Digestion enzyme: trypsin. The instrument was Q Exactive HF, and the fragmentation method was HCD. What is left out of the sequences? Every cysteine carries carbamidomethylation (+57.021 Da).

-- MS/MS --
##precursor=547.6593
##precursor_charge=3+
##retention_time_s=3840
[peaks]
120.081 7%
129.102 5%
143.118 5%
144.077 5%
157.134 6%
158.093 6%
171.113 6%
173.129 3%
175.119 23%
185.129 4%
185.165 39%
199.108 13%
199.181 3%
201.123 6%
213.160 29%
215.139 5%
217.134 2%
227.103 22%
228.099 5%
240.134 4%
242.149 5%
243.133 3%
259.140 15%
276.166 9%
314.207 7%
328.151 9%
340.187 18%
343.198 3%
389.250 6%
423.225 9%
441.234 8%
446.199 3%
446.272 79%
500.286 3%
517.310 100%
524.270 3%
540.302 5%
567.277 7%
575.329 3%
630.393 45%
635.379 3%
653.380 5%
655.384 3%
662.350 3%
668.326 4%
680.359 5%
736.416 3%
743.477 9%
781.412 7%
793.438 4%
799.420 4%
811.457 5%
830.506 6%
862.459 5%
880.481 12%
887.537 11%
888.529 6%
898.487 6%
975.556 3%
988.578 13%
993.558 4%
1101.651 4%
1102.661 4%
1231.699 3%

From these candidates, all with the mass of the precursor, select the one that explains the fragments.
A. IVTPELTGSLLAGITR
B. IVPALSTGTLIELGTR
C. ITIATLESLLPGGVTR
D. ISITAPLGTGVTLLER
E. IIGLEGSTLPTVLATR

A, sequence IVTPELTGSLLAGITR. Matches among the b and y ions: 16 for A, 4 for B, 3 for C, 4 for D and 2 for E.

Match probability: 99%
Fragment matches: 175.119 (y(1)); 276.166 (y(2)); 389.250 (y(3)); 446.272 (y(4)); 517.310 (y(5)); 630.393 (y(6)); 743.477 (y(7)); 830.506 (y(8)); 887.537 (y(9)); 988.578 (y(10)); 213.160 (b(2)); 314.207 (b(3)); 540.302 (b(5)); 653.380 (b(6)); 811.457 (b(8)); 898.487 (b(9)); 158.093 (y(1)-NH3); 259.140 (y(2)-NH3); 500.286 (y(5)-NH3); 635.379 (b(6)-H2O); 736.416 (b(7)-H2O); 793.438 (b(8)-H2O); 880.481 (b(9)-H2O); 993.558 (b(10)-H2O); 185.165 (a(2)); 143.118 (GI-CO internal); 157.134 (LA-CO internal); 171.113 (GI internal); 173.129 (VT-CO internal); 185.129 (LA internal); 199.108 (TP internal); 201.123 (VT internal); 215.139 (LT internal); 227.103 (PE internal); 242.149 (LAG internal); 243.133 (EL internal); 328.151 (TPE internal); 340.187 (PEL internal); 343.198 (AGIT internal); 441.234 (TPEL internal)